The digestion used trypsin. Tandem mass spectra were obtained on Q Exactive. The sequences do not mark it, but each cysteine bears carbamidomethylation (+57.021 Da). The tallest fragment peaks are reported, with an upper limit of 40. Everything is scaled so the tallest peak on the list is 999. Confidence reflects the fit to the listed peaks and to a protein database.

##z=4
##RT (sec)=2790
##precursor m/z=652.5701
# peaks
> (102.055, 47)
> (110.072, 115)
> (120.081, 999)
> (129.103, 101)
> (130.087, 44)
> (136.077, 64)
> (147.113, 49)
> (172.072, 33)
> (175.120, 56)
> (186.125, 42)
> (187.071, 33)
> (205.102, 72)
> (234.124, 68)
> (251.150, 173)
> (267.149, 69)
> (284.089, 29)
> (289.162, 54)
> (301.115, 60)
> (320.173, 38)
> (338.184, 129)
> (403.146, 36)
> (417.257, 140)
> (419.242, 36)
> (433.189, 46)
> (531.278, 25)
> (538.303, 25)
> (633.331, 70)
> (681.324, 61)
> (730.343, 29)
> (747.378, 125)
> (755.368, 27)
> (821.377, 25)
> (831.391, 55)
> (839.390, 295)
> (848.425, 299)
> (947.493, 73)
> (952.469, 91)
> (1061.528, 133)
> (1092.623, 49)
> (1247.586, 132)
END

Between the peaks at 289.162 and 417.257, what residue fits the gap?
The residue mass of lysine (K) is 128.095, which matches the gap of 128.095.

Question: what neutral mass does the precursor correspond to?
2606.251 Da, where the mass equals 4 times (m/z − 1.00728).

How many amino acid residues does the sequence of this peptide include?
Number of residues: 23.

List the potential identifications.
LHSVTEGDIFFNGENVTNTDKNR
Est. probability: 0.99

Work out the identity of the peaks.
120.08 -> F immonium, 848.43 -> y_7, 839.39 -> b_8, 251.15 -> b_2, 417.26 -> y_3, 1061.53 -> y_9, 1247.59 -> y_11, 338.18 -> b_3, 747.38 -> y_6, 110.07 -> H immonium, 952.47 -> b_9, 947.49 -> y_8, 633.33 -> y_5, 681.32 -> y_12++, 301.12 -> int(NGE), 175.12 -> y_1, 831.39 -> y_7-NH3, 289.16 -> y_2, 102.06 -> E immonium, 320.17 -> b_3-H2O, 419.24 -> b_4-H2O, 403.15 -> int(TEGD), 172.07 -> int(NG), 187.07 -> int(EG), 730.34 -> y_6-NH3, 531.28 -> y_9++, 821.38 -> b_8-H2O, 538.30 -> b_5

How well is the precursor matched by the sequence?
The calculated m/z equals 652.5663; accordingly, the error equals +5.8 ppm.

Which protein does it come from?
ABC transporter ATP-binding protein (FUT82_05575, A0AAE6ISG5, Treponema phagedenis), residues 83 to 105; number of other genes with the same peptide: 1.